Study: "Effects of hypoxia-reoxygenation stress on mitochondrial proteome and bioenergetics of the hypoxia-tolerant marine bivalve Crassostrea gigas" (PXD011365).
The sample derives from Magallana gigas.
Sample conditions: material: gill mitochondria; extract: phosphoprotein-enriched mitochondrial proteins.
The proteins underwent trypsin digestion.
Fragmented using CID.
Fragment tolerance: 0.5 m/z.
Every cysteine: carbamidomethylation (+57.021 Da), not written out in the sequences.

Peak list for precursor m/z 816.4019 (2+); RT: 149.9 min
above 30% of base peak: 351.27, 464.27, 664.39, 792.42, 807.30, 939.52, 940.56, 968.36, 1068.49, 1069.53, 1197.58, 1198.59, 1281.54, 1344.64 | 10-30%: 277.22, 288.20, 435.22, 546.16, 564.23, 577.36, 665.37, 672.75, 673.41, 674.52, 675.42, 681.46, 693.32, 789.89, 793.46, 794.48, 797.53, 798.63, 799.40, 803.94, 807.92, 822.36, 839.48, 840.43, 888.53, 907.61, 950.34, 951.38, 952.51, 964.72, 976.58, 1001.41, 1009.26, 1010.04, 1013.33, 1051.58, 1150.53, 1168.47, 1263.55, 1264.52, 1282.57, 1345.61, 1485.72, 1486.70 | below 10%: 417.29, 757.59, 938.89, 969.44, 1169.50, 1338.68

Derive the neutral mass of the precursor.
1630.789 Da, the result of (m/z minus 1.00728) times 2.

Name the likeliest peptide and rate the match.
TGEFEEFQSLIGFK - 0.99

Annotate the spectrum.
[(351.27, "y3"), (464.27, "y4"), (577.36, "y5"), (664.39, "y6"), (792.42, "y7"), (939.52, "y8"), (1068.49, "y9"), (1197.58, "y10"), (1344.64, "y11"), (672.75, "y11^2+"), (288.20, "b3"), (435.22, "b4"), (564.23, "b5"), (693.32, "b6"), (840.43, "b7"), (968.36, "b8"), (1168.47, "b10"), (1281.54, "b11"), (1338.68, "b12"), (1485.72, "b13"), (277.22, "y2-NH3"), (546.16, "b5-H2O"), (822.36, "b7-H2O"), (950.34, "b8-H2O"), (1150.53, "b10-H2O"), (1263.55, "b11-H2O"), (807.30, "parent-H2O^2+"), (665.37, "y6 M+1"), (793.46, "y7 M+1"), (940.56, "y8 M+1"), (969.44, "b8 M+1"), (1069.53, "y9 M+1"), (1169.50, "b10 M+1"), (1198.59, "y10 M+1"), (1282.57, "b11 M+1"), (1345.61, "y11 M+1")]

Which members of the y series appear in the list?
y3, y4, y5, y6, y7, y8, y9, y10 and y11.

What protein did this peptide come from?
Band 4.1-like protein 3 (CGI_10012680, K1Q988), residues 282 to 295 (not unique: other genes encoding it, 3).

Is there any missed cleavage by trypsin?
No.